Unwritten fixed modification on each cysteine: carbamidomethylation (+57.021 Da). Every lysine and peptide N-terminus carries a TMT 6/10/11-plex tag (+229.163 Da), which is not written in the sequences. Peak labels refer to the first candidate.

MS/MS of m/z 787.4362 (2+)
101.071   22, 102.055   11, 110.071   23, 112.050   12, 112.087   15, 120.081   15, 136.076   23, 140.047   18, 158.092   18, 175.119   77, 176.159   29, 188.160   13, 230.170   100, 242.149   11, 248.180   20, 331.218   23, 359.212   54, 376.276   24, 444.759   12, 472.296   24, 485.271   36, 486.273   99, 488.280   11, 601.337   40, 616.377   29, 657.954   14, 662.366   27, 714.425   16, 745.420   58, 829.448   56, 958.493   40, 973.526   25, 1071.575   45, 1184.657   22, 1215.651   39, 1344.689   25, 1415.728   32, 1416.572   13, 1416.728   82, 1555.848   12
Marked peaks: 175.119 = y1 +R; 616.377 = y5; 745.420 = y6 +E; 973.526 = y8 +ID; 1215.651 = y10 +LE; 359.212 = b1 +E; 472.296 = b2 +L; 601.337 = b3 +E; 714.425 = b4 +I; 829.448 = b5 +D; 958.493 = b6 +E; 1071.575 = b7 +L; 1184.657 = b8 +L; 158.092 = y1-NH3; 331.218 = a1; 242.149 = internal LQ; 101.071 = immonium Q; 102.055 = immonium E; 112.087 = immonium R-NH3; 230.170 = intact tag
Sequence: ELEIDELLQSR 99%
Elemental formula: C65[13C]4H117N16[15N]O24; Calculated mass: 1572.8562 Da; Mass error: +1.1 ppm; Backbone bonds with an ion: 9 of 10; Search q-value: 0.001; Precursor neutral mass: 1572.858 Da; Order not fixed by the main ion series: Q9-S10

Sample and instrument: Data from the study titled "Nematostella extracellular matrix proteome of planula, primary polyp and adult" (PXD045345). The biological material was derived from Nematostella vectensis. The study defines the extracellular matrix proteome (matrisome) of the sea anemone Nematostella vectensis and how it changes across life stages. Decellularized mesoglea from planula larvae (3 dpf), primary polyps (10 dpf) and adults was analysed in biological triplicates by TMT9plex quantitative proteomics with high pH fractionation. Experimental condition: material: decellularized mesoglea (extracellular matrix). Enzymatic digestion was performed using trypsin. For these measurements the instrument was Q Exactive.